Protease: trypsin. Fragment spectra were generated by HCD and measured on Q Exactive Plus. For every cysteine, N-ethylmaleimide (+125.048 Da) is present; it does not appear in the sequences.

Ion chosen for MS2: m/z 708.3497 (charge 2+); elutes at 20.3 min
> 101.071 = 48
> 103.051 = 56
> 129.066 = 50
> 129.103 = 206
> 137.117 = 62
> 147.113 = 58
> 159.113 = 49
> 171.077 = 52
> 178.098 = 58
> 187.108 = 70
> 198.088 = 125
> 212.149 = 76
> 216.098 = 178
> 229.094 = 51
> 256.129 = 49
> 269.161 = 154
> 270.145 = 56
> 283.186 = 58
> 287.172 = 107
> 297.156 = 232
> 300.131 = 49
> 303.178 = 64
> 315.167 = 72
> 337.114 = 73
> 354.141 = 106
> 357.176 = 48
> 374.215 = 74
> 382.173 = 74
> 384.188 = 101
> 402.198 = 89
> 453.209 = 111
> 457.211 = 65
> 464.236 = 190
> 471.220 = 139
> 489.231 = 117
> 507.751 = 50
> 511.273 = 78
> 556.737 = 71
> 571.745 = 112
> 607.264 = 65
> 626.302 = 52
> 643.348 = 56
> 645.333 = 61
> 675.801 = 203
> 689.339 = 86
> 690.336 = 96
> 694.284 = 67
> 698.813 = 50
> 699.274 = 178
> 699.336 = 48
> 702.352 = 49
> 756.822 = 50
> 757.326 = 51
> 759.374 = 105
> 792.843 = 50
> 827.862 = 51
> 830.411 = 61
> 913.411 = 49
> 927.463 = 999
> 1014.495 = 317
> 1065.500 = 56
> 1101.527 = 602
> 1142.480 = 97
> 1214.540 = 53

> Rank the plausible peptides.
GASVSSPAGSSSSAAGK(+8.01)
Match confidence: 99%
Close rivals: -

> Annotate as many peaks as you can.
101.07 a2 | 129.07 b2 | 137.12 y1-H2O | 159.11 internal-SV-CO | 187.11 internal-SV | 198.09 b3-H2O | 212.15 y2 | 216.10 b3 | 256.13 internal-SPA | 283.19 y3 | 287.17 a4 | 297.16 b4-H2O | 315.17 b4 | 384.19 b5-H2O | 402.20 b5 | 464.24 y11^2 | 471.22 b6-H2O | 489.23 b6 | 507.75 y12^2 | 699.34 p-H2O^2 | 702.35 y8 | 759.37 y9 | 830.41 y10 | 927.46 y11 | 1014.50 y12 | 1101.53 y13

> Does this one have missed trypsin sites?
Zero.